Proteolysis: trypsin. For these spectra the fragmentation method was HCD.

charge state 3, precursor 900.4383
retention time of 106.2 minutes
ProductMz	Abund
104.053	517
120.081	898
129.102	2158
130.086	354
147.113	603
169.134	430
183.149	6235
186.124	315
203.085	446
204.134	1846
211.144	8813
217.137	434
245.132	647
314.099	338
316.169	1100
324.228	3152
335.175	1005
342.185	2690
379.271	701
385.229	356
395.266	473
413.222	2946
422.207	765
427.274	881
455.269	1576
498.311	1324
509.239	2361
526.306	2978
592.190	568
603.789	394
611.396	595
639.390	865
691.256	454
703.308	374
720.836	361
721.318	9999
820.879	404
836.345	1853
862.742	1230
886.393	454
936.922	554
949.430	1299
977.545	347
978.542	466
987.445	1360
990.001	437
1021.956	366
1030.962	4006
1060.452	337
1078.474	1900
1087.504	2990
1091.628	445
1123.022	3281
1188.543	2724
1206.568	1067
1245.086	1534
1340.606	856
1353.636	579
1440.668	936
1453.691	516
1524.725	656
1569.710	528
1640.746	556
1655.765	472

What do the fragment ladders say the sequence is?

The 3+ precursor at m/z 900.4383 corresponds to a neutral mass of 2698.293 Da.

The y ladder begins at 19.018 (water plus a proton) and is read from the C-terminus:
y1 147.113: +128.095 = K
y2 204.134: +57.021 = G
y3 335.175: +131.041 = M
y4 422.207: +87.032 = S
y5 509.239: +87.032 = S
y7 721.318: +212.079 = a mass that would fit D + P
y8 836.345: +115.027 = D
y9 949.430: +113.085 = L/I
y10 1078.474: +129.044 = E
y11 1206.568: +128.094 = K
y12 1353.636: +147.068 = F
y13 1440.668: +87.032 = S
y14 1569.710: +129.042 = E
y15 1640.746: +71.036 = A
Whole peptide (MH+) minus the last y ion: 1058.55 = an unread stretch

The b ladder begins at 1.007 (a proton) and is read from the N-terminus:
b2 211.144: +210.137 = a mass that would fit L/I + P
b3 324.228: +113.084 = L/I
b4 455.269: +131.041 = M
b5 526.306: +71.037 = A
b6 639.390: +113.084 = L/I

The complement of y 1640.746 lies 420.17 from b 639.390: an unread stretch

These singly charged ions give only part of the sequence: [210.137 Da]LMAL[420.17 Da]AESFKELD[212.079 Da]SSMGK. Any L could be I.

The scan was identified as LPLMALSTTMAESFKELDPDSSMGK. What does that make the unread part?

Gap 210.137 -> LP (210.137)
Gap 420.17 -> STTM (420.168)
Gap 212.079 -> PD (212.080)
The peptide's calculated mass is 2698.290 Da.

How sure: 99%
Annotated peaks:
721.318: y(7)
211.144: b(2)
183.149: a(2)
1030.962: y(19)++
1123.022: y(21)++
324.228: b(3)
1087.504: y(20)++
526.306: b(5)
413.222: PLMA internal
1188.543: y(22)++
342.185: PLM internal
509.239: y(5)
129.102: y(1)-H2O
1078.474: y(10)
836.345: y(8)
204.134: y(2)
455.269: b(4)
1245.086: y(23)++
987.445: y(18)++
498.311: a(5)
949.430: y(9)
862.742: y(24)+++
316.169: LMA internal
1206.568: y(11)
335.175: y(3)
1440.668: y(13)
120.081: immonium F
427.274: a(4)
639.390: b(6)
422.207: y(4)
245.132: LM internal
147.113: y(1)
611.396: a(6)
1353.636: y(12)
1640.746: y(15)
936.922: y(17)++
1569.710: y(14)
104.053: immonium M
886.393: y(16)++
203.085: MA internal
990.001: b(18)++
217.137: LM-CO internal
820.879: y(15)++
603.789: y(11)++
703.308: y(7)-H2O
1021.956: y(19)-H2O++
720.836: y(13)++
130.086: y(1)-NH3
186.124: y(2)-H2O